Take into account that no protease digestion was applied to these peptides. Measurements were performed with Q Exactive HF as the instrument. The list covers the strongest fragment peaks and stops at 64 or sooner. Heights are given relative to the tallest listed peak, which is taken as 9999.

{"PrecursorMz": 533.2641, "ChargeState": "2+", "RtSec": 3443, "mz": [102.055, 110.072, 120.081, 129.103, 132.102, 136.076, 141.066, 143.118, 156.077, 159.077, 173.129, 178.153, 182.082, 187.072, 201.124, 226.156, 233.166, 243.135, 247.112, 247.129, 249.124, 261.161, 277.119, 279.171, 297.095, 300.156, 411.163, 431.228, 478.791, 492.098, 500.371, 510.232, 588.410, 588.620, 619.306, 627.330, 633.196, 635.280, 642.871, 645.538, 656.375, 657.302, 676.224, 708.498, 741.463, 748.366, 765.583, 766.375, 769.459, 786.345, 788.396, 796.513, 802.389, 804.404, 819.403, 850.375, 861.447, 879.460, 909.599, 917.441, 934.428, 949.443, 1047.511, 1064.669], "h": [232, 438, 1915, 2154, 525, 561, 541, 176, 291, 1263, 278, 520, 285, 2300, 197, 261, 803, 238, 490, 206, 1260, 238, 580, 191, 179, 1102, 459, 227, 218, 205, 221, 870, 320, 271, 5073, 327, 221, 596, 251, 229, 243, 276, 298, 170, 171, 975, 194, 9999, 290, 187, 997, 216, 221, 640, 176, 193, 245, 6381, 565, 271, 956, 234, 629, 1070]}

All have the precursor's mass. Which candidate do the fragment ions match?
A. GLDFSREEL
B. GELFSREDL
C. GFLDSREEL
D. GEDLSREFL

(B)
b and y ion matches: 2 for A, 9 for B, 3 for C and 5 for D.

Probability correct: 99%
Assignments: 132.10 = y1, 247.13 = y2, 619.31 = y5, 766.38 = y6, 879.46 = y7, 187.07 = b2, 300.16 = b3, 819.40 = b7, 934.43 = b8, 748.37 = y6-H2O, 861.45 = y7-H2O, 431.23 = y7-H2O(2+), 159.08 = a2, 233.17 = internal LF-CO, 243.14 = internal EL, 261.16 = internal LF, 102.06 = imm E, 120.08 = imm F